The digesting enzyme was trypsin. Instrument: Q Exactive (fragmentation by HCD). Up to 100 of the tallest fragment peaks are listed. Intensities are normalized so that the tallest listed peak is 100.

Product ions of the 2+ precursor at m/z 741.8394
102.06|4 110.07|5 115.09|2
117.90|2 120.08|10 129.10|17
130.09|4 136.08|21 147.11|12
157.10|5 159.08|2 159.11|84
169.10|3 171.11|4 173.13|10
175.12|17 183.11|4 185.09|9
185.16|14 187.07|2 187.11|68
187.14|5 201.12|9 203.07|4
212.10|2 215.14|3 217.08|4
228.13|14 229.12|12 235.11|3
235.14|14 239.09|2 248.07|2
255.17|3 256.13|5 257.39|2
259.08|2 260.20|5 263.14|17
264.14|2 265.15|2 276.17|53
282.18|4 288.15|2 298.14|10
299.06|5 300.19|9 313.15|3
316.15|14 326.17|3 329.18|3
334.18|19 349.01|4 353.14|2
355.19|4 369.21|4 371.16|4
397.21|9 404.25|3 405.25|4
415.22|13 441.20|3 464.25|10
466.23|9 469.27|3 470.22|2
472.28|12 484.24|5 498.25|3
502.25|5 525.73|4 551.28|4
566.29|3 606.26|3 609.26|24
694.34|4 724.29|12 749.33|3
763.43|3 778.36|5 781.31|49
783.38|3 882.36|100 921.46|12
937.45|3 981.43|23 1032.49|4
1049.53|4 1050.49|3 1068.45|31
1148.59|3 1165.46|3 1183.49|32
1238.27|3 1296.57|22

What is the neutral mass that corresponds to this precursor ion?
Multiplying (m/z − 1.00728) by 2 gives a neutral mass of 1481.664 Da.

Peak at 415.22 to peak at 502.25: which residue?
Subtraction gives 87.03, which matches the residue mass of serine (S) (87.03).

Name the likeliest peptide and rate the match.
SVLDSVTGDMSDTR
Posterior probability: 0.99
Competing matches: none found

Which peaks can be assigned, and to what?
y1 at 175.12 | y2 at 276.17 | y5 at 609.26 | y6 at 724.29 | y7 at 781.31 | y8 at 882.36 | y9 at 981.43 | y10 at 1068.45 | y11 at 1183.49 | y12 at 1296.57 | b2 at 187.11 | b3 at 300.19 | b4 at 415.22 | b5 at 502.25 | y10-H2O^2+ at 525.73 | b2-H2O at 169.10 | b3-H2O at 282.18 | b4-H2O at 397.21 | b5-H2O at 484.24 | a2 at 159.11 | TG internal at 159.08 | VT-CO internal at 173.13 | VT-H2O internal at 183.11 | VT internal at 201.12 | DS internal at 203.07 | DT internal at 217.08 | LD internal at 229.12 | SVT internal at 288.15 | LDS-H2O internal at 298.14 | LDS internal at 316.15